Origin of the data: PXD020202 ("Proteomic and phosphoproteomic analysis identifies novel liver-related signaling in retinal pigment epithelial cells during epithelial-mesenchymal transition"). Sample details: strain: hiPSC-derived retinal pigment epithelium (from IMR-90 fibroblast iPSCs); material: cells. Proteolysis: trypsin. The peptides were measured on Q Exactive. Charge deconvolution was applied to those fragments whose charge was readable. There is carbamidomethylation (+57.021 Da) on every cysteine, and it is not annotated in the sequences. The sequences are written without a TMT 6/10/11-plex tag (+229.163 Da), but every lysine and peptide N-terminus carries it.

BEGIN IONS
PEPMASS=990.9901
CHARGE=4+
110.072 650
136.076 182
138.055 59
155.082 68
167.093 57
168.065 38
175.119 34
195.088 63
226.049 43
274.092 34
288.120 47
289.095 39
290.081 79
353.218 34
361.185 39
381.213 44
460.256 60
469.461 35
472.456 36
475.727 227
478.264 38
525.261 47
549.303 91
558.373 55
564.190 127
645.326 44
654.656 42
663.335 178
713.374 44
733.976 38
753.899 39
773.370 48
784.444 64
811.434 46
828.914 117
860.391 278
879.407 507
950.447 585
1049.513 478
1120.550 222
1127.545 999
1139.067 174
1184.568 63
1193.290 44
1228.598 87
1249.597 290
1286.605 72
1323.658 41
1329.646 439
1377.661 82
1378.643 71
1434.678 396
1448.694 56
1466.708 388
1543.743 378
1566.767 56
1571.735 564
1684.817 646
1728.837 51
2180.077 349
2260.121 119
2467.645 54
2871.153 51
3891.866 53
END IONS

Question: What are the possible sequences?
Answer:
1) SCSVTDAVAEQGHLPPPSVAYVHTTPGLPSGWEER (prob. 0.99)

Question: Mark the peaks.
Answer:
ion	m/z
y1 +R	175.119
y7	860.391
y10 +PGL	1127.545
y11 +T	1228.598
y12 +T	1329.646
y13 +H	1466.708
y15 +YV	1728.837
y20	2180.077
y21++ +P	1139.067
b4	663.335
b6 +TD	879.407
b7 +A	950.447
b8 +V	1049.513
b9 +A	1120.550
b10 +E	1249.597
b11 +Q	1377.661
b12 +G	1434.678
b13 +H	1571.735
b14 +L	1684.817
y13-H2O	1448.694
y21-NH3	2260.121
b4-H2O	645.326
a13	1543.743
int. PG	155.082
int. GH-CO	167.093
int. GH	195.088
int. TDA	288.120
int. PPSV	381.213
int. PPPSV	478.264
int. PPPSVA	549.303
immonium H	110.072
immonium Y	136.076

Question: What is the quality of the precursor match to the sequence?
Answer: The m/z calculates to 990.9902, so the error is -0.1 ppm.

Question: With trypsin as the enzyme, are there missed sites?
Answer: It has none.